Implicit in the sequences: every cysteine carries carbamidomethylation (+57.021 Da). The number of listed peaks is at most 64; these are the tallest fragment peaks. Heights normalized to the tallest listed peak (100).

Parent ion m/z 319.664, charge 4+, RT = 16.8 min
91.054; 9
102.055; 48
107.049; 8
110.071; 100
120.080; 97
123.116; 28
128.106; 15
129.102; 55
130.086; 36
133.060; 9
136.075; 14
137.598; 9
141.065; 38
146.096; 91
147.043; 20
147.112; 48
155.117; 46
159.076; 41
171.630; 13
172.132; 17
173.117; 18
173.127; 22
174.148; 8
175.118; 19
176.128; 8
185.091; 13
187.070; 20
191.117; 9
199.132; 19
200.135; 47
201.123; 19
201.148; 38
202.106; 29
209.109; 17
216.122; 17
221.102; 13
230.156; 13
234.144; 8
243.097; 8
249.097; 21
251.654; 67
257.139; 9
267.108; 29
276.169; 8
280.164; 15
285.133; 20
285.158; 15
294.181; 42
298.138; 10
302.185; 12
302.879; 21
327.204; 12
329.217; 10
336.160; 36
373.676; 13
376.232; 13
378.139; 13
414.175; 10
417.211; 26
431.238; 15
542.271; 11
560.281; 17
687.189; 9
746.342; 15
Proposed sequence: (+26.02)-FKDLGEEHFK, 0.85
Theoretical neutral mass: 1274.6295 Da; Bond coverage: 7 of 9; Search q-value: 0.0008; Source protein: Albumin (ALB, P02769); Observed mass: 1274.627 Da; Stretches of unproven order: F1-K2, G5-E6
Peaks accounted for:
91.054; 9 "n/a"
102.055; 48 "Imm-E"
107.049; 8 "n/a"
110.071; 100 "Imm-H"
120.080; 97 "Imm-F"
123.116; 28 "n/a"
128.106; 15 "n/a"
129.102; 55 "y1-H2O"
130.086; 36 "y1-NH3"
133.060; 9 "n/a"
136.075; 14 "n/a"
137.598; 9 "n/a"
141.065; 38 "n/a"
146.096; 91 "a1"
147.043; 20 "n/a"
147.112; 48 "y1"
155.117; 46 "n/a"
159.076; 41 "n/a"
171.630; 13 "n/a"
172.132; 17 "n/a"
173.117; 18 "n/a"
173.127; 22 "n/a"
174.148; 8 "n/a"
175.118; 19 "n/a"
176.128; 8 "n/a"
185.091; 13 "n/a"
187.070; 20 "n/a"
191.117; 9 "n/a"
199.132; 19 "n/a"
200.135; 47 "n/a"
201.123; 19 "n/a"
201.148; 38 "n/a"
202.106; 29 "n/a"
209.109; 17 "b3 2+"
216.122; 17 "y3 2+"
221.102; 13 "n/a"
230.156; 13 "n/a"
234.144; 8 "n/a"
243.097; 8 "n/a"
249.097; 21 "n/a"
251.654; 67 "n/a"
257.139; 9 "b4-NH3 2+"
267.108; 29 "n/a"
276.169; 8 "y2-H2O"
280.164; 15 "n/a"
285.133; 20 "n/a"
285.158; 15 "b2-NH3"
294.181; 42 "y2"
298.138; 10 "n/a"
302.185; 12 "b2"
302.879; 21 "n/a"
327.204; 12 "n/a"
329.217; 10 "n/a"
336.160; 36 "y5-H2O 2+"
373.676; 13 "y6 2+"
376.232; 13 "n/a"
378.139; 13 "n/a"
414.175; 10 "internal-EHF"
417.211; 26 "b3"
431.238; 15 "y3"
542.271; 11 "y4-H2O"
560.281; 17 "y4"
687.189; 9 "n/a"
746.342; 15 "y6"

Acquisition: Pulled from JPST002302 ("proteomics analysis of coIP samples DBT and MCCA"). Sample source (organism): Mus musculus. The sample: treatment: anti-DBT antibody pull-down. The enzyme used for digestion was trypsin. Precursors were fragmented using HCD; instrument: Q Exactive.